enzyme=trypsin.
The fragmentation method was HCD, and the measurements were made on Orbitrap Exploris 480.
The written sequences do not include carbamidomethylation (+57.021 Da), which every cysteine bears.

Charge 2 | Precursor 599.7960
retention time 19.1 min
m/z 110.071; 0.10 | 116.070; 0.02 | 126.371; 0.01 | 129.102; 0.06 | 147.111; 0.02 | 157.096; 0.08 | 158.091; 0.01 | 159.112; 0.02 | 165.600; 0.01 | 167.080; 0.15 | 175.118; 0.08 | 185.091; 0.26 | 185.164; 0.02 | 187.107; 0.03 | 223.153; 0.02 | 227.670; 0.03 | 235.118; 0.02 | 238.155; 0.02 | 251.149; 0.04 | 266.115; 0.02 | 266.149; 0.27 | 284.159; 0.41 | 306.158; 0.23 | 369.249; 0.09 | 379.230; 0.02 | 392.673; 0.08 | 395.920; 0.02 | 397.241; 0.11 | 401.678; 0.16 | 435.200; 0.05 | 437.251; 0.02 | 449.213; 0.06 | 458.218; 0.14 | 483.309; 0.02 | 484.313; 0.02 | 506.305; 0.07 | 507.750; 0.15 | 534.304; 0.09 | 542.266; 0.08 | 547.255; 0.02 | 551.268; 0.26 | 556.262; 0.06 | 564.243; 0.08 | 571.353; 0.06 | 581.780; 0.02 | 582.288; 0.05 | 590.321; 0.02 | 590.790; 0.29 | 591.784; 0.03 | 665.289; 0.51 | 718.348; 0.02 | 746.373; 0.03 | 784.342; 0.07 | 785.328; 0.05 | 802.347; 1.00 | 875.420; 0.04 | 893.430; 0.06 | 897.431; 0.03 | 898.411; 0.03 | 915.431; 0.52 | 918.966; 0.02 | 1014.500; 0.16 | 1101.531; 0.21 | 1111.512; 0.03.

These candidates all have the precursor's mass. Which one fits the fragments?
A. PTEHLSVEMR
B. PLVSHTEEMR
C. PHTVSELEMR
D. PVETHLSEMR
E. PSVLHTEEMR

E (PSVLHTEEMR).

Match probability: 99%
Assigned peaks: 175.118: y1; 306.158: y2; 435.200: y3; 564.243: y4; 665.289: y5; 802.347: y6; 401.678: y6^2+; 915.431: y7; 458.218: y7^2+; 1014.500: y8; 507.750: y8^2+; 1101.531: y9; 551.268: y9^2+; 185.091: b2; 284.159: b3; 397.241: b4; 534.304: b5; 893.430: b8; 158.091: y1-NH3; 784.342: y6-H2O; 785.328: y6-NH3; 392.673: y6-H2O^2+; 898.411: y7-NH3; 449.213: y7-H2O^2+; 542.266: y9-H2O^2+; 167.080: b2-H2O; 266.149: b3-H2O; 379.230: b4-H2O; 746.373: b7-H2O; 875.420: b8-H2O; 157.096: a2; 369.249: a4; 506.305: a5; 590.790: parent-H2O^2+; 159.112: int. SV-CO; 187.107: int. SV; 223.153: int. LH-CO; 251.149: int. LH; 437.251: int. SVLH; 110.071: imm. H